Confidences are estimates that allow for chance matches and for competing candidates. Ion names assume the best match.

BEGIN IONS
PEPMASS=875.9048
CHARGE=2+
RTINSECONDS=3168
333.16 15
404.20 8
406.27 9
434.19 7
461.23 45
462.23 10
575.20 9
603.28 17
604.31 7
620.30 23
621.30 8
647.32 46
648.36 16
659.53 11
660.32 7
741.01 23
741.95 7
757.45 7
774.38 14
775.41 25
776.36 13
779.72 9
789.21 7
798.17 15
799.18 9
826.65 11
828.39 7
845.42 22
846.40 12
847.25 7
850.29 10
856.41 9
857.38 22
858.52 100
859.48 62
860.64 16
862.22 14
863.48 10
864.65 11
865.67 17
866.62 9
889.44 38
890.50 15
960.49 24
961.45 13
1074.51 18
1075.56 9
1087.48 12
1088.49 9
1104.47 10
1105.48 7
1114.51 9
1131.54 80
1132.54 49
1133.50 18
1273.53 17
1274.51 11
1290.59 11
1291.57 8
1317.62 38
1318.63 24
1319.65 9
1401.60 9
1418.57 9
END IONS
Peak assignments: 333.16 = y3, 404.20 = y4, 406.27 = a4, 434.19 = b4, 461.23 = y5, 462.23 = y5 iso1, 603.28 = b5-NH3, 604.31 = b5-NH3 iso1, 620.30 = b5, 621.30 = b5 iso1, 647.32 = y6, 648.36 = y6 iso1, 659.53 = y12²⁺, 741.01 = y13²⁺, 757.45 = y7-H2O, 774.38 = b7-NH3, 775.41 = y7, 776.36 = y7 iso1, 798.17 = y14²⁺, 826.65 = y15²⁺, 845.42 = b8-NH3, 846.40 = b8-NH3 iso1, 889.44 = y8, 890.50 = y8 iso1, 960.49 = y9, 961.45 = y9 iso1, 1074.51 = y10, 1075.56 = y10 iso1, 1087.48 = b10-NH3, 1088.49 = b10-NH3 iso1, 1104.47 = b10, 1105.48 = b10 iso1, 1114.51 = y11-NH3, 1131.54 = y11, 1132.54 = y11 iso1, 1273.53 = b11-NH3, 1274.51 = b11-NH3 iso1, 1290.59 = b11, 1291.57 = b11 iso1, 1317.62 = y12, 1318.63 = y12 iso1, 1401.60 = b13-NH3, 1418.57 = b13
Matches:
1. VGNYWGNANQWGASAR | secure, 99%
Formula: C77H107N25O23; Theoretical neutral mass: 1749.7972 Da; Intensity explained: 68%; Bonds covered: 13 of 15; Measured neutral mass: 1749.795 Da; Termini: one end was not made by the enzyme

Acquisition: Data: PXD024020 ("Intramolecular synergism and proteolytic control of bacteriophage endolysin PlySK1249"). Organisms in this study: Streptococcus agalactiae FSL S3-026 and Streptococcus dysgalactiae subsp. equisimilis SK1249. Protein digestion was performed with trypsin. Fragment m/z values are accurate only to about 0.5.